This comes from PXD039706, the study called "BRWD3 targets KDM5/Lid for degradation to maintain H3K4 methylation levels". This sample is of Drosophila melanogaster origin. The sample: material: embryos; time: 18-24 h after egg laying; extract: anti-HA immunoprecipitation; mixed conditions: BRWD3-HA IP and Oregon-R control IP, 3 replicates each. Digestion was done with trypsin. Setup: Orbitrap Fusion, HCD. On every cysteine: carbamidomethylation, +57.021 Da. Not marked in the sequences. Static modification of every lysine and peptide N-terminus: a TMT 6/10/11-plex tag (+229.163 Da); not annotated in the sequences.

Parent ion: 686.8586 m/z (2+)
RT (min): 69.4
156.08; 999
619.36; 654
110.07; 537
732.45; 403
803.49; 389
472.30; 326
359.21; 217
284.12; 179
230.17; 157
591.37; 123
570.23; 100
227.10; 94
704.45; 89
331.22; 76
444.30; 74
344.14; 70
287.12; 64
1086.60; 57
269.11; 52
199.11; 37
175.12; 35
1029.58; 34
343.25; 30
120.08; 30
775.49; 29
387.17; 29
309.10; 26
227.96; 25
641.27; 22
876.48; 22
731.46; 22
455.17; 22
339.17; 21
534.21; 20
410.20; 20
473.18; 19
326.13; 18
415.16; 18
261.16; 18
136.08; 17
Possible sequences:
#1 ELFIAPEGMH	99%
Modifications: only the fixed ones; Chemical formula: C60[13C]4H98N13[15N]O17S; Theoretical neutral mass: 1371.7060 Da; Matched intensity: 95%; Precursor neutral mass: 1371.703 Da
What each peak is: 110.07 (Imm-H) | 120.08 (Imm-F) | 156.08 (y1) | 199.11 (internal-PE-CO) | 227.10 (internal-PE) | 230.17 (cleaved tag) | 261.16 (internal-LF) | 269.11 (y2-H2O) | 284.12 (internal-PEG) | 287.12 (y2) | 326.13 (y3-H2O) | 331.22 (a1) | 344.14 (y3) | 359.21 (b1) | 415.16 (internal-PEGM) | 444.30 (a2) | 455.17 (y4-H2O) | 472.30 (b2) | 473.18 (y4) | 570.23 (y5) | 591.37 (a3) | 619.36 (b3) | 641.27 (y6) | 704.45 (a4) | 732.45 (b4) | 775.49 (a5) | 803.49 (b5) | 1029.58 (b7) | 1086.60 (b8)